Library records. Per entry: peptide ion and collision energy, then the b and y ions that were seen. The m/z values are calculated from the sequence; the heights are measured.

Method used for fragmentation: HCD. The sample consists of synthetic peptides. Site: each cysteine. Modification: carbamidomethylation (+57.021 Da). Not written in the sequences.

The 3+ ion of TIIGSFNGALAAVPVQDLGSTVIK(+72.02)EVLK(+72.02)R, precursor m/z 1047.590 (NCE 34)
175.119/46 y1
215.139/23 b2
328.223/2 b3
375.235/49 y2
385.245/3 b4
458.777/2 y6^2+
488.319/39 y3
515.319/2 y7^2+
587.388/34 y4
716.430/52 y5
733.388/3 b7
790.409/6 b8
861.446/18 b9
916.546/67 y6
963.549/4 y16^2+
974.531/8 b10
1029.630/100 y7
1045.568/6 b11
1048.602/9 y18^2+
1116.605/10 b12
1128.699/41 y8
1215.673/10 b13
1229.746/30 y9
1316.778/30 y10
1373.800/89 y11
1486.884/24 y12
1601.911/23 y13
1729.969/11 y14
1829.038/3 y15
1926.091/17 y16

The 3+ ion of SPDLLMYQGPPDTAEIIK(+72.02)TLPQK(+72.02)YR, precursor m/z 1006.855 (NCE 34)
175.119/28 y1
185.092/2 b2
300.119/10 b3
338.182/10 y2
382.208/5 y5^2+
413.203/12 b4
526.287/16 b5
538.298/5 y3
657.328/10 b6
666.357/3 y4
763.410/100 y5
820.391/7 b7
876.494/24 y6
948.450/7 b8
977.541/49 y7
1005.471/7 b9
1102.524/2 b10
1177.658/32 y8
1290.742/19 y9
1314.604/1 b12
1403.826/5 y10
1532.868/2 y11
1615.731/5 b15

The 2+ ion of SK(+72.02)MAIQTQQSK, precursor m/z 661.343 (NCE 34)
147.113/17 y1
234.145/10 y2
288.155/100 b2
362.203/16 y3
419.196/38 b3
490.233/20 b4
490.262/10 y4
591.310/33 y5
719.368/29 y6
832.452/43 y7
903.489/54 y8
1034.530/88 y9

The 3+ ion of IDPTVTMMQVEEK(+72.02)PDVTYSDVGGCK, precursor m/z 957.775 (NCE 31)
147.113/75 y1
229.118/82 b2
307.143/25 y2
326.171/70 b3
364.165/49 y3
421.186/50 y4
526.287/66 b5
600.764/100 y11^2+
758.375/81 b7
889.416/50 b8
991.954/3 y17^2+
1017.474/99 b9
1116.543/75 b10
1223.053/17 y21^2+
1245.585/15 b11
1273.577/11 y22^2+
1374.628/9 b12
1854.843/13 y16

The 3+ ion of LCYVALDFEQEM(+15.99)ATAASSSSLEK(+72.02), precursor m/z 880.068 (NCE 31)
110.071/9 y1^2+
219.134/2 y1
348.177/3 y2
461.261/4 y3
476.235/2 y9^2+
536.254/1 b4
548.293/4 y4
562.278/2 y11^2+
635.325/3 y5
635.795/1 y12^2+
720.375/1 b6
722.357/3 y6
764.345/1 y14^2+
809.389/12 y7
835.402/1 b7
880.426/100 y8
902.401/2 y16^2+
951.463/5 y9
959.915/1 y17^2+
1051.975/1 y19^2+
1052.511/8 y10
1101.510/1 y20^2+
1111.513/1 b9
1123.548/4 y11
1239.571/1 b10
1270.583/1 y12
1399.626/1 y13
1527.684/1 y14
1687.734/1 b14

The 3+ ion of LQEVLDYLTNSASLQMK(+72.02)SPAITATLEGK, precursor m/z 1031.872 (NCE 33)
147.113/12 y1
204.134/28 y2
242.150/91 b2
333.177/17 y3
371.193/49 b3
446.261/17 y4
470.261/31 b4
500.787/15 y10^2+
547.309/34 y5
618.346/26 y6
698.372/9 b6
719.393/55 y7
832.477/25 y8
861.435/16 b7
903.515/15 y9
974.519/9 b8
1000.567/100 y10
1087.599/84 y11
1287.715/31 y12
1418.756/24 y13

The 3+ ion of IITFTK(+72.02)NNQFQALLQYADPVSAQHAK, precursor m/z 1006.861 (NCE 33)
147.113/1 y1
218.150/4 y2
227.175/29 b2
328.223/13 b3
355.209/18 y3
419.233/7 y8^2+
475.292/1 b4
476.746/1 y9^2+
483.267/9 y4
554.305/9 y5
566.803/5 b9^2+
576.339/2 b5
593.796/1 y11^2+
640.338/5 b10^2+
641.337/27 y6
704.367/1 b11^2+
739.886/9 b12^2+
740.405/12 y7
776.455/3 b6
837.458/100 y8
890.498/3 b7
943.992/1 y17^2+
952.485/27 y9
1004.541/2 b8
1023.522/30 y10
1122.064/1 y20^2+
1132.600/8 b9
1186.585/34 y11
1222.122/1 y21^2+
1279.668/4 b10
1314.644/16 y12
1396.704/1 y24^2+
1427.728/17 y13
1478.764/4 b12
1540.812/7 y14
1611.849/6 y15
1739.907/3 y16
1886.976/2 y17